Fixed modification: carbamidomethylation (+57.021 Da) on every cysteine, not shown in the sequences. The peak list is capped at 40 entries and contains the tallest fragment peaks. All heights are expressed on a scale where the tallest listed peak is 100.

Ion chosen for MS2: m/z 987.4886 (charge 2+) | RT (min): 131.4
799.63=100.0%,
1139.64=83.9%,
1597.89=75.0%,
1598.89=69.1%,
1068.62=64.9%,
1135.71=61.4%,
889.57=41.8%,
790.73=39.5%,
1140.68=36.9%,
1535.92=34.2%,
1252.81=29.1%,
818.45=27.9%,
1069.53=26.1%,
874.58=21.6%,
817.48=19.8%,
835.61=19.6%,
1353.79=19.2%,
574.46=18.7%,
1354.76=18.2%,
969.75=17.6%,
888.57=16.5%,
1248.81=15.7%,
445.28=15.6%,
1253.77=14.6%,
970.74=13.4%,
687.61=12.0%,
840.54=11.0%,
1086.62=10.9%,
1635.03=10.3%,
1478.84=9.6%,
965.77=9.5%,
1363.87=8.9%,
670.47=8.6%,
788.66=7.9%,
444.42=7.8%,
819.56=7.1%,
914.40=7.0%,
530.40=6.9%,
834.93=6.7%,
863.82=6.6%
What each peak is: 445.28 y5 | 574.46 y6 +E | 687.61 y7 +I | 818.45 y8 +M | 1068.62 y10 +SY | 1139.64 y11 +A | 1252.81 y12 +L | 1353.79 y13 +T | 1597.89 y15 +PF | 799.63 y15++ | 834.93 y16++ +A | 863.82 y17++ +G | 914.40 y18++ +T | 835.61 b8 | 670.47 y7-NH3 | 790.73 y15-H2O++ | 817.48 b8-H2O | 888.57 b9-H2O | 819.56 y8 isotope | 1069.53 y10 isotope | 1140.68 y11 isotope | 1253.77 y12 isotope | 1354.76 y13 isotope | 1598.89 y15 isotope
Ranked matches:
1. FTGAPFTLASYMIEGGPSK (0.99)
Precursor error: +1.1 ppm
Explained intensity: 72%
Cleavages seen: 12 of 18
Termini: one end was not made by the enzyme
Order not shown by the fragments: P5-F6, S10-Y11, G15-K19

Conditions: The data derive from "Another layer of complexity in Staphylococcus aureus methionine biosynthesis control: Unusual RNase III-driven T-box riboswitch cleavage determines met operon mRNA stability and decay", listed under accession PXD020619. Origin (species): Staphylococcus aureus subsp. aureus str. Newman. Proteins were proteolysed with trypsin. Fragmentation was done with CID. Fragment tolerance: 0.5 m/z.